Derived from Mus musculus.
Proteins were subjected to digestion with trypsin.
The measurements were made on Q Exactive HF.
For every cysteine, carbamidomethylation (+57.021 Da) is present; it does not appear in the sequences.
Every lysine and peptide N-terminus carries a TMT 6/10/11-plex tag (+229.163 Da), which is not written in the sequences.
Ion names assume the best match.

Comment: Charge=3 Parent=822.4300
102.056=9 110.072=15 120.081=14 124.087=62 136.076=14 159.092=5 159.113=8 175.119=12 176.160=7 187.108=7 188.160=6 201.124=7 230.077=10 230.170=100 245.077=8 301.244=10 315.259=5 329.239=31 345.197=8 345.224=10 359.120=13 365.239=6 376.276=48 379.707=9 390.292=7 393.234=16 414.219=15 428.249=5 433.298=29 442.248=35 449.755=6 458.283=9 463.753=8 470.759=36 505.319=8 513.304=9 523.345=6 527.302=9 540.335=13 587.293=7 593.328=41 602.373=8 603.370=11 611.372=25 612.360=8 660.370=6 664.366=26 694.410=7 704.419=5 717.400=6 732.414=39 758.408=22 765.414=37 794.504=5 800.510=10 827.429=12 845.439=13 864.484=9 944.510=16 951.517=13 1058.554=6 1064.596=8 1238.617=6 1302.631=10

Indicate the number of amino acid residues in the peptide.
19 residues in total.

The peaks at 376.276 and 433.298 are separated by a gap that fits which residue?
Delta = 57.022; match: glycine (G) (residue mass 57.021).

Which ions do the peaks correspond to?
E immonium (102.056) | intact tag (230.170) | a(1) (301.244) | b(1) (329.239) | internal NDE (359.120) | y(1) (376.276) | y(2) (433.298) | b(3) (540.335) | y(3) (593.328) | b(4) (611.372) | y(4) (664.366) | b(5)-CH4SO (694.410) | b(5) (758.408) | y(5) (765.414) | b(6)-H2O (827.429) | b(6) (845.439) | y(6) (864.484) | b(7) (944.510) | y(7) (951.517) | b(8) (1058.554) | y(8) (1064.596) | b(10)-CH4SO (1238.617) | b(10) (1302.631)

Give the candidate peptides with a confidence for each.
VPNAM(+15.99)SVNDEVLSVTACGK [confident]

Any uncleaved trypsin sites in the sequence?
No site was missed.